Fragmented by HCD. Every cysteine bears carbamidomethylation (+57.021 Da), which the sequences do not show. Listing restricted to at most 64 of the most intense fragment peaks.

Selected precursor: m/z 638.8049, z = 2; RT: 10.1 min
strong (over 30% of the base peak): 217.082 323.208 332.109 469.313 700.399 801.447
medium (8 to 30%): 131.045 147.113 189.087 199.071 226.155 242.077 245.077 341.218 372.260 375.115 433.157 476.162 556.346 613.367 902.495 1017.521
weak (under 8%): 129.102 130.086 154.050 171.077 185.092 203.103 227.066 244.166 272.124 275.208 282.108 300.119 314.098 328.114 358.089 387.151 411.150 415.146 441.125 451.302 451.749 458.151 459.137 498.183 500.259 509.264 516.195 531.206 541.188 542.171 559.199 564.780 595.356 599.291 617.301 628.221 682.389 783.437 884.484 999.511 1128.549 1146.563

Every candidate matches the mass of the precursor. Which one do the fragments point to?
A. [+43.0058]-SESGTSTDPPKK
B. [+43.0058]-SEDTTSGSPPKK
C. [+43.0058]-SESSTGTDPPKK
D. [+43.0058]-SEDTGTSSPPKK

The answer is B.

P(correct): 99%
Ion assignments:
m/z 469.313: y4
m/z 700.399: y7
m/z 801.447: y8
m/z 323.208: internal PPK
m/z 217.082: internal DT
m/z 1017.521: y10
m/z 902.495: y9
m/z 189.087: internal TS
m/z 613.367: y6
m/z 372.260: y3
m/z 199.071: internal DT-H2O
m/z 242.077: b2-H2O
m/z 375.115: b3
m/z 226.155: internal PK
m/z 556.346: y5
m/z 131.045: b1
m/z 476.162: b4
m/z 147.113: y1
m/z 245.077: internal ED
m/z 129.102: y1-H2O
m/z 559.199: b5-H2O
m/z 185.092: internal SP
m/z 999.511: y10-H2O
m/z 458.151: b4-H2O
m/z 171.077: internal TS-H2O
m/z 451.302: y4-H2O
m/z 275.208: y2
m/z 783.437: y8-H2O
m/z 1146.563: y11
m/z 130.086: y1-NH3
m/z 595.356: y6-H2O
m/z 500.259: y10-H2O^2
m/z 682.389: y7-H2O
m/z 509.264: y10^2
m/z 203.103: internal TT
m/z 564.780: y11-H2O^2
m/z 884.484: y9-H2O
m/z 227.066: internal ED-H2O
m/z 451.749: y9^2
m/z 1128.549: y11-H2O